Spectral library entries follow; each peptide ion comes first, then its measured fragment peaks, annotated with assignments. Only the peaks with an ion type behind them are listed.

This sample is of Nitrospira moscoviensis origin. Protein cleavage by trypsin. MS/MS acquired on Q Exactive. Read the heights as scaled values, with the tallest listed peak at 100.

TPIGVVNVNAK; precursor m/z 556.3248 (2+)
800.45=29 <y8>
644.37=14 <y6>
545.30=13 <y5>
431.26=13 <y4>
370.20=9 <int GVVN>
199.11=18 <b2>
171.11=40 <a2>
157.10=9 <int GV>
147.11=12 <y1>
129.10=44 <y1-H2O>
86.10=100 <L/I immonium>
84.08=24 <K-NH3 immonium>
Match confidence: high

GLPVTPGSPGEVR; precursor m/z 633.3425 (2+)
899.45=44 <y9>
798.40=100 <y8>
701.35=12 <y7>
557.30=12 <y5>
450.23=14 <y9^2+>
399.71=8 <y8^2+>
298.17=38 <int PVT>
280.16=8 <int PVT-H2O>
274.19=17 <y2>
268.16=15 <b3>
175.12=28 <y1>
171.11=13 <b2>
143.12=18 <a2>
Match confidence: high

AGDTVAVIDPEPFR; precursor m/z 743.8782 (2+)
1043.55=20 <y9>
972.52=10 <y8>
873.44=9 <y7>
760.36=5 <y6>
645.33=100 <y5>
628.31=4 <y5-NH3>
515.24=5 <b6>
497.23=6 <b6-H2O>
444.21=5 <b5>
426.20=5 <b5-H2O>
419.24=15 <y3>
416.21=4 <a5>
402.21=6 <y3-NH3>
345.14=9 <b4>
327.13=13 <b4-H2O>
274.10=4 <int GDT>
272.16=5 <int TVA>
256.09=7 <int GDT-H2O>
254.15=3 <int TVA-H2O>
244.09=8 <b3>
227.10=2 <int PE>
217.08=6 <int DT>
201.12=6 <int TV>
183.11=6 <int TV-H2O>
175.12=9 <y1>
173.13=4 <int TV-CO>
171.11=4 <int VA>
143.12=2 <int VA-CO>
129.07=4 <b2>
Match confidence: high